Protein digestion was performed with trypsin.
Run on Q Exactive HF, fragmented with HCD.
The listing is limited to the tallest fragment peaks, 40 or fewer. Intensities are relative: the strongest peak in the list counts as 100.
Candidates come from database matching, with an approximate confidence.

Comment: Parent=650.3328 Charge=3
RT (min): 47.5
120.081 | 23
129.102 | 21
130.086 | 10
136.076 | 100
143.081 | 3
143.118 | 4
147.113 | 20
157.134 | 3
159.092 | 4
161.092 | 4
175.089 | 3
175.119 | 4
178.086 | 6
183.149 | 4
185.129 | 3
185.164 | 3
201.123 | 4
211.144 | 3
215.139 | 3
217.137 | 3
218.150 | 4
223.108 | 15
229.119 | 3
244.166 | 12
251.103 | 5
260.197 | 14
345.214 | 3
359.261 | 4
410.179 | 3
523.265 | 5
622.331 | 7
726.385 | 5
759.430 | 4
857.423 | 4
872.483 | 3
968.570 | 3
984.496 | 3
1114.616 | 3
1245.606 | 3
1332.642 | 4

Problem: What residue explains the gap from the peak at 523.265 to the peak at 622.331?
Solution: Observed 99.066, residue mass 99.068, matched to valine (V).

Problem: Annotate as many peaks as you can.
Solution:
| m/z | ion |
|---|---|
| 136.08 | Imm-Y |
| 120.08 | Imm-F |
| 129.10 | y(1)-H2O |
| 147.11 | y(1) |
| 244.17 | y(2) |
| 130.09 | y(1)-NH3 |
| 622.33 | b(6) |
| 523.27 | b(5) |
| 726.39 | y(6) |
| 201.12 | internal-LD-CO |
| 857.42 | y(7) |
| 410.18 | b(4) |
| 229.12 | internal-LD |
| 345.21 | y(3) |

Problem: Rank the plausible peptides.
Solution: SGHQLVLDELMAYFTPK
Confidence in the match: 99%